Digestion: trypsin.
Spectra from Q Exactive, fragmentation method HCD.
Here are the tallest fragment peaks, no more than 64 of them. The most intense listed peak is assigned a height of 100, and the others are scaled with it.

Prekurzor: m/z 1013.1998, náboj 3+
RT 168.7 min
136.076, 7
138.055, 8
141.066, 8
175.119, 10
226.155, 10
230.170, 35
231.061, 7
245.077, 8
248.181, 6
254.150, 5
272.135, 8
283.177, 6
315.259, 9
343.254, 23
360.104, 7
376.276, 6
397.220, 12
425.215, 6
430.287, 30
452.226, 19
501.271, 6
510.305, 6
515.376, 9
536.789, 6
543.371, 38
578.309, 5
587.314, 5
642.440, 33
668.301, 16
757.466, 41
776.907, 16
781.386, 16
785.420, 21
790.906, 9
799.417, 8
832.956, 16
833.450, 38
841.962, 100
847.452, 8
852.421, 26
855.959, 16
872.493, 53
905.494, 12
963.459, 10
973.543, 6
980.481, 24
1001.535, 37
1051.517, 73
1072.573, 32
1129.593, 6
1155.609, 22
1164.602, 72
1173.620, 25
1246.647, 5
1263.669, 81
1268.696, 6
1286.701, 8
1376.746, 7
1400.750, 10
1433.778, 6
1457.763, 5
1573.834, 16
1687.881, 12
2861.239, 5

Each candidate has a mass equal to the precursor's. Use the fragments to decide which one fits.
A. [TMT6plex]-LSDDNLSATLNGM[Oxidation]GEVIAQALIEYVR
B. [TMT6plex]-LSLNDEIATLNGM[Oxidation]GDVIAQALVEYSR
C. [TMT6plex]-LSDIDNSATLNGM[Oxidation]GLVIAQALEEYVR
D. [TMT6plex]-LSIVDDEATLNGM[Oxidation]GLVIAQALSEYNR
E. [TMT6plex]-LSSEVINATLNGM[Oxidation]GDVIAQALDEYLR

Choose D, [TMT6plex]-LSIVDDEATLNGM[Oxidation]GLVIAQALSEYNR. For the b and y ions, the match counts are 3 for A, 5 for B, 3 for C, 24 for D and 3 for E.

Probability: 0.99
Ions assigned:
y1	175.119
y3	452.226
y5	668.301
y6	781.386
y7	852.421
y8	980.481
y9	1051.517
y10	1164.602
y11	1263.669
y12	1376.746
y13	1433.778
y14 2+	790.906
b1	343.254
b2	430.287
b3	543.371
b4	642.440
b5	757.466
b6	872.493
b7	1001.535
b8	1072.573
b9	1173.620
b10	1286.701
b11	1400.750
b12	1457.763
y2-NH3	272.135
y8-NH3	963.459
y11-NH3	1246.647
y15-CH4SO	1573.834
y16-CH4SO	1687.881
b9-H2O	1155.609
b10-H2O	1268.696
a1	315.259
a3	515.376
a7	973.543
internal DD	231.061
internal DE	245.077
internal DDE	360.104
imm Y	136.076
whole tag	230.170